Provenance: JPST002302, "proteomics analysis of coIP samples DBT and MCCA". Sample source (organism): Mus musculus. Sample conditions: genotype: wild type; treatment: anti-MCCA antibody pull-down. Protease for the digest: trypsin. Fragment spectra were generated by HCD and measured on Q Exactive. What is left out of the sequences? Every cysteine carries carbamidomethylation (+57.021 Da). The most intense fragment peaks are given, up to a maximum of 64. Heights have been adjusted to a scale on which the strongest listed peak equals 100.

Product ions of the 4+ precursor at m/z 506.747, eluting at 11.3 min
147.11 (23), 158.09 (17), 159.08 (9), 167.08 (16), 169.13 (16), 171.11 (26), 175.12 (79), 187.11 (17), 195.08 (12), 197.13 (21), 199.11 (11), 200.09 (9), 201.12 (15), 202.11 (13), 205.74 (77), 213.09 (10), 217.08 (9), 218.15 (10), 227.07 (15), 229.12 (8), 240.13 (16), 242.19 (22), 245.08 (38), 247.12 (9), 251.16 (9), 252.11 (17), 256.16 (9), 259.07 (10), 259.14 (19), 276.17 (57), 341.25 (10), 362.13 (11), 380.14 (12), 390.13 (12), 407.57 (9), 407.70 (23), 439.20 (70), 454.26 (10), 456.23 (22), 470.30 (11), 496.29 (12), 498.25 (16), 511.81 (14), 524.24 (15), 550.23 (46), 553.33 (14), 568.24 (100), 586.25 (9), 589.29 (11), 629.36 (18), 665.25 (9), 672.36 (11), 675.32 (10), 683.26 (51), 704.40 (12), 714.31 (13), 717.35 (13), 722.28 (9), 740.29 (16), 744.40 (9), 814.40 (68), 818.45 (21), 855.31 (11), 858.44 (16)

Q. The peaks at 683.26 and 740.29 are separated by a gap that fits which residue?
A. Subtraction gives 57.03, which matches the residue mass of glycine (G) (57.02).

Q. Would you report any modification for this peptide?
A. Yes, modified as follows: oxidation on M10 and dioxidation on M15.

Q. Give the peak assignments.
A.
* 175.12 = y1 +R
* 276.17 = y2 +T
* 439.20 = y3 +M(diox)
* 568.24 = y4 +E
* 683.26 = y5 +D
* 740.29 = y6 +G
* 855.31 = y7 +D
* 242.19 = b2 +IK
* 341.25 = b3 +V
* 470.30 = b4 +E
* 511.81 = b9++
* 158.09 = y1-NH3
* 259.14 = y2-NH3
* 550.23 = y4-H2O
* 665.25 = y5-H2O
* 722.28 = y6-H2O
* 362.13 = y6-NH3++
* 675.32 = precursor+++
* 169.13 = internal-PV-CO
* 197.13 = internal-PV
* 201.12 = internal-VE-CO
* 217.08 = internal-DE-CO
* 227.07 = internal-DE-H2O
* 229.12 = internal-VE
* 245.08 = internal-DE
* 454.26 = internal-VEKP

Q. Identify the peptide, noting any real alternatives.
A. IKVEKPVVEM(ox)DGDEM(diox)TR [90%]

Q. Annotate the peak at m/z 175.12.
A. That peak, m/z 175.12, is y1: the last residue (R), charge 1+.

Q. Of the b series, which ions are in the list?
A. b2, b3, b4 and b9.

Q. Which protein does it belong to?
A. Isocitrate dehydrogenase [NADP], mitochondrial (Idh2, P54071), residues 44 to 60.